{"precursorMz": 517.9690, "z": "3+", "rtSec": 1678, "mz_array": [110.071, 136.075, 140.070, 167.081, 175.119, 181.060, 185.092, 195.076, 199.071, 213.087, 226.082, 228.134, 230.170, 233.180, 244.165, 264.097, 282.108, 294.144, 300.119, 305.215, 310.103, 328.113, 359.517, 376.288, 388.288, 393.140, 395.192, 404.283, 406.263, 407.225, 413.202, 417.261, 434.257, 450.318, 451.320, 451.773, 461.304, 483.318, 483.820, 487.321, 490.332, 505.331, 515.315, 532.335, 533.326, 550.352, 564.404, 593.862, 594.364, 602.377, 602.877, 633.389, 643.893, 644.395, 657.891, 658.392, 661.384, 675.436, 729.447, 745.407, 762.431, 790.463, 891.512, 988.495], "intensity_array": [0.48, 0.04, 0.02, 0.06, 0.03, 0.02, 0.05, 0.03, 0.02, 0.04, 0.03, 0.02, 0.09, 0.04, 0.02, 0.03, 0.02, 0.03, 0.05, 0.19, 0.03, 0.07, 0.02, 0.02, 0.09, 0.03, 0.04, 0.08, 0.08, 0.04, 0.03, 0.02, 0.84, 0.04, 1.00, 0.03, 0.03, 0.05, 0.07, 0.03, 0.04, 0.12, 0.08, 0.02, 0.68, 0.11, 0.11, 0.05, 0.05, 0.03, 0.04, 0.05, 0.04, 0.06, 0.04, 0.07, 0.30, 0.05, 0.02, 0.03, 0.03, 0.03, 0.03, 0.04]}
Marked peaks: {"y1 +K[TMTpro]": 451.320, "y2 +L": 564.404, "y4 +N[Ammonia-loss]E": 790.463, "y5 +T": 891.512, "b1 +[TMTpro]-E": 434.257, "b2 +V": 533.326, "b3 +Q": 661.384, "b4 +T": 762.431, "b6 +N[Ammonia-loss]E": 988.495, "y3-H2O": 675.436, "b2-H2O": 515.315, "b4-NH3": 745.407, "a1": 406.263, "a2": 505.331, "a3": 633.389, "int. TN[Ammonia-loss]-H2O": 181.060, "int. TN[Ammonia-loss]": 199.071, "int. VQ": 228.134, "int. TN[Ammonia-loss]E-H2O": 310.103, "int. TN[Ammonia-loss]E": 328.113, "tag ion": 305.215}
First choice: [TMTpro]-EVQTN[Ammonia-loss]ELK[TMTpro] (0.75) / anything else (0.25)
Observed mass: 1550.885 Da

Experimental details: The sample is from Homo sapiens. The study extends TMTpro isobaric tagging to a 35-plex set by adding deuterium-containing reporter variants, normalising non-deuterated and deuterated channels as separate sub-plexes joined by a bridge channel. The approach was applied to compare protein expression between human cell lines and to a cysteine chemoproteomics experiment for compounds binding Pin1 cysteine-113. The proteins underwent trypsin digestion. Peptides were fragmented with HCD.